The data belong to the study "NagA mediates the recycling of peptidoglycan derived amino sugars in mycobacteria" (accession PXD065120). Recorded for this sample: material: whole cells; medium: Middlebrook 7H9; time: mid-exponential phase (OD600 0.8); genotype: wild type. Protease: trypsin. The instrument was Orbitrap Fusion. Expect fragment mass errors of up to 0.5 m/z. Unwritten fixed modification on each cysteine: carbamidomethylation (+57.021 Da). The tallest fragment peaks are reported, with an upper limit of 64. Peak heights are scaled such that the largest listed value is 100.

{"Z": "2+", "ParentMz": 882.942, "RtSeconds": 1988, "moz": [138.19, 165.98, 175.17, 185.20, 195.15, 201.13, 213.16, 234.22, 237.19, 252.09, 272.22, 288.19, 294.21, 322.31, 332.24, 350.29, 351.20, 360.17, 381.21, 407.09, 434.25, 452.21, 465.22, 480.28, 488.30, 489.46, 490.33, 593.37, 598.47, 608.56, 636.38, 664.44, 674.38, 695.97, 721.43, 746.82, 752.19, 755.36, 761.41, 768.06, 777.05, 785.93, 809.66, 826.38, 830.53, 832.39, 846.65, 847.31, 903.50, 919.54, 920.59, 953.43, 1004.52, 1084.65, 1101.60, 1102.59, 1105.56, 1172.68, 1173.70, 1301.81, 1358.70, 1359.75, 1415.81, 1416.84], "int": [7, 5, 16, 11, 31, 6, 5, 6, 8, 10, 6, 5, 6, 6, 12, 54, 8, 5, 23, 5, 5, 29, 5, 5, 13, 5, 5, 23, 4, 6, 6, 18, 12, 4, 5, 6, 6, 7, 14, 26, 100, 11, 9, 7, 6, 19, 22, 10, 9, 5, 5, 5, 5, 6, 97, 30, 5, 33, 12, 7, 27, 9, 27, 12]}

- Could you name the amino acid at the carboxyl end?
  That is arginine (R).

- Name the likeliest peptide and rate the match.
  #1 LVHGGEAPTAASWGAANR | very high

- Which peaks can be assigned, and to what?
  y1: 175.17
y3: 360.17
y5: 488.30
y6: 674.38
y8: 832.39
y9: 903.50
y9^2: 452.21
y11: 1101.60
y12: 1172.68
y13: 1301.81
y14: 1358.70
y15: 1415.81
y16^2: 777.05
y17^2: 826.38
b2: 213.16
b3: 350.29
b6: 593.37
b7: 664.44
y2-NH3: 272.22
y11-NH3: 1084.65
y16-H2O^2: 768.06
b2-H2O: 195.15
b3-H2O: 332.24
a2: 185.20
a3: 322.31
a7: 636.38
y7 or b8: 761.41
b3+i: 351.20
y5+i: 489.46
y11+i: 1102.59
y12+i: 1173.70
y14+i: 1359.75
y15+i: 1416.84

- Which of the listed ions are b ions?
  b2, b3, b6 and b7.

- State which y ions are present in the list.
  y1, y3, y5, y6, y8, y9, y11, y12, y13, y14, y15, y16 and y17.

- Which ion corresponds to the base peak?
  That's y16^2 at m/z 777.05, in other words the last 16 residues (HGGEAPTAASWGAANR), charge 2+.

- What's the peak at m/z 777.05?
  It is y16^2 at m/z 777.05: the last 16 residues (HGGEAPTAASWGAANR), charge 2+.